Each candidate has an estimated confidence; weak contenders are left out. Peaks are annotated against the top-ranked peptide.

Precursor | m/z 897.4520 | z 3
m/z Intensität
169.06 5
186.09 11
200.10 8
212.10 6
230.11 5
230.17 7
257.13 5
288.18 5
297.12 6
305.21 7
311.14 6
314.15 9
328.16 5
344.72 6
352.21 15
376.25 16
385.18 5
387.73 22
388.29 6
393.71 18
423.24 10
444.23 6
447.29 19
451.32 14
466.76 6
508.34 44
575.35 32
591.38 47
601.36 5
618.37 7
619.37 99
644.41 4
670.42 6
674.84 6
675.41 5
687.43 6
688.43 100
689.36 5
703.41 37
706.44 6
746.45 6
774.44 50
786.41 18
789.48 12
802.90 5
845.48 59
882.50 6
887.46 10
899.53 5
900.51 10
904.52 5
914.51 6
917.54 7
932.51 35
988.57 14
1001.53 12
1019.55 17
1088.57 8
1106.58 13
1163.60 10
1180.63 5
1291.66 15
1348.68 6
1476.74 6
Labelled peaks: 186.09 [int(GQ)]; 200.10 [int(AQ)]; 212.10 [int(QT-H2O)]; 230.11 [int(QT)]; 257.13 [int(QQ)]; 305.21 [intact tag]; 314.15 [int(QGQ)]; 328.16 [int(AQQ)]; 344.72 [y_4-H3PO4++]; 376.25 [b_1]; 385.18 [int(GQQA)]; 393.71 [y_4++]; 444.23 [y_5++]; 447.29 [b_2]; 451.32 [y_1]; 508.34 [y_2]; 575.35 [b_3]; 591.38 [y_3-H3PO4]; 675.41 [a_4]; 688.43 [y_4-H3PO4]; 689.36 [y_3]; 703.41 [b_4]; 746.45 [a_5]; 774.44 [b_5]; 786.41 [y_4]; 789.48 [y_5-H3PO4]; 845.48 [b_6]; 887.46 [y_5]; 904.52 [a_7]; 914.51 [b_7-H2O]; 917.54 [y_6-H3PO4]; 932.51 [b_7]; 988.57 [y_7-H3PO4]; 1001.53 [b_8-H2O]; 1019.55 [b_8]; 1088.57 [b_9-H2O]; 1106.58 [b_9]; 1163.60 [b_10]; 1291.66 [b_11]; 1348.68 [b_12]; 1476.74 [b_13]
First choice: [TMTpro]-AAQQAASSSGQGQQAQTPT[Phospho]GK[TMTpro]
Confidence: very strong
Molecular formula: C95[13C]14H183N30[15N]4O42P
Monoisotopic mass: 2689.3318 Da
Intensity explained: 73%
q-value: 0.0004
Neutral mass: 2689.334 Da
Residues the ladder does not order: Q14-Q16

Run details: In terms of species, the sample is from Homo sapiens. Sample conditions: strain: HEC-50B; material: cells; time: 12 days culture; extract: phosphopeptides (Fe-NTA enrichment); mixed conditions: wild type and MAPK14 knockout, 2D monolayer and 3D spheroid; fraction: 2. Proteolytic enzyme: trypsin. Instrument: Orbitrap Exploris 480 (fragmentation by HCD).